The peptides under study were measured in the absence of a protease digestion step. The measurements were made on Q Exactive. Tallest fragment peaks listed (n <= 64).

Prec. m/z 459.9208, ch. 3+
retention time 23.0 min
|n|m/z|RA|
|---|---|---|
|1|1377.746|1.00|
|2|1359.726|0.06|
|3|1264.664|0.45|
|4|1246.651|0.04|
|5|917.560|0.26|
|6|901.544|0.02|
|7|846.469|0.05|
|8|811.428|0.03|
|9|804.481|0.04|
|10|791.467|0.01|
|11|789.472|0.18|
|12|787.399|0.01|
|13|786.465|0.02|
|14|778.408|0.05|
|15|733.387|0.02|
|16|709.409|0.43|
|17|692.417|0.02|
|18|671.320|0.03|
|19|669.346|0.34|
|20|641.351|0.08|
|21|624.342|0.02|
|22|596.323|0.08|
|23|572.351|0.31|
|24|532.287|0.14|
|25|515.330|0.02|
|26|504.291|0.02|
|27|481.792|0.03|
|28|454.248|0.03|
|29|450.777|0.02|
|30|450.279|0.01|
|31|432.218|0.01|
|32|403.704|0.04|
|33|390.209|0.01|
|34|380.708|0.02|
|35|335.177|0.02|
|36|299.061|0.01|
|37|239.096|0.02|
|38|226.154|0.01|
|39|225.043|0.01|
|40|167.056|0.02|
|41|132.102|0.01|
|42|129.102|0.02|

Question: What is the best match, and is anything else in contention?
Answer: {"RVFEHHGQVRL": "99%"}

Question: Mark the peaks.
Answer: 132.10 y1 | 335.18 b5^2 | 403.70 b6^2 | 432.22 b7^2 | 454.25 precursor-NH3^3 | 504.29 a4 | 515.33 y4 | 532.29 b4 | 572.35 y5 | 641.35 a5 | 669.35 b5 | 709.41 y6 | 846.47 y7 | 1246.65 b10 | 1377.75 precursor

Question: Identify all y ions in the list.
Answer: y1, y4, y5, y6 and y7.

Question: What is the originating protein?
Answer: General transcription factor IIH subunit 2-like protein (GTF2H2C, Q6P1K8), residues 45 to 55; it is shared, with other genes numbering 1.